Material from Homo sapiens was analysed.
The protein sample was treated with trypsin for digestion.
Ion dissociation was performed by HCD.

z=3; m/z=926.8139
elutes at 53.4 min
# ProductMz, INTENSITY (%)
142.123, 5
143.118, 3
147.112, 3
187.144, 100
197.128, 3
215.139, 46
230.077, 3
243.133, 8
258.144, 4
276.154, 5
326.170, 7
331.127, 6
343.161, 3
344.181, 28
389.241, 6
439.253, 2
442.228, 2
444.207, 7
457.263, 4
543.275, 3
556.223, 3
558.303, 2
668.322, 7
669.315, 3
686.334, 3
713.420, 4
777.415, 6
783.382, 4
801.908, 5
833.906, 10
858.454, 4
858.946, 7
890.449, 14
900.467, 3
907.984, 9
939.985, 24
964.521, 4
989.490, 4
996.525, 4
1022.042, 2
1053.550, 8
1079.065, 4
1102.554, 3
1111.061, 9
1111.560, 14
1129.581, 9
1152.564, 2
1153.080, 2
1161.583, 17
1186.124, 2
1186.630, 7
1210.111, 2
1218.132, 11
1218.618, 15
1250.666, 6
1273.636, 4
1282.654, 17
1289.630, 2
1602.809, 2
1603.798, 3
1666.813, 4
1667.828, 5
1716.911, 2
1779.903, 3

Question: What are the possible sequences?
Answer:
- TIELTDNIVITFESGRPDQM(+15.99)ILEK, probability 0.99

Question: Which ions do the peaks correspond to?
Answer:
mz,ion
147.112,y1
187.144,a2
197.128,b2-18
215.139,b2
230.077,int(DN)
243.133,int(IE)
258.144,y2-18
276.154,y2
326.170,b3-18
331.127,int(TDN)
343.161,int(DNI)
344.181,b3
389.241,y3
439.253,b4-18
442.228,int(DNIV)
444.207,int(LTDN)
457.263,b4
713.420,y6-64
777.415,y6
783.382,y13^2+
801.908,y14-64^2+
833.906,y14^2+
858.454,y15-64^2+
890.449,y15^2+
900.467,b8
907.984,y16-64^2+
939.985,y16^2+
964.521,y17-64^2+
989.490,y8
996.525,y17^2+
1053.550,y18^2+
1079.065,y19-64^2+
1102.554,y19-17^2+
1111.061,y19^2+
1111.560,y19^2+ M+1
1129.581,y20-64^2+
1152.564,y20-18^2+
1153.080,y20-17^2+
1161.583,y20^2+
1186.124,y21-64^2+
1218.132,y21^2+
1273.636,y22-18^2+
1282.654,y22^2+
1602.809,y14-64
1666.813,y14
1667.828,y14 M+1
1779.903,y15

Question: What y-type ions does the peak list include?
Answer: y1, y2, y3, y6, y8, y13, y14, y15, y16, y17, y18, y19, y20, y21 and y22.

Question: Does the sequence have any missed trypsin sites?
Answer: No missed sites.

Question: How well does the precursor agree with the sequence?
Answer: A theoretical m/z of 926.8125 puts the error at +1.5 ppm.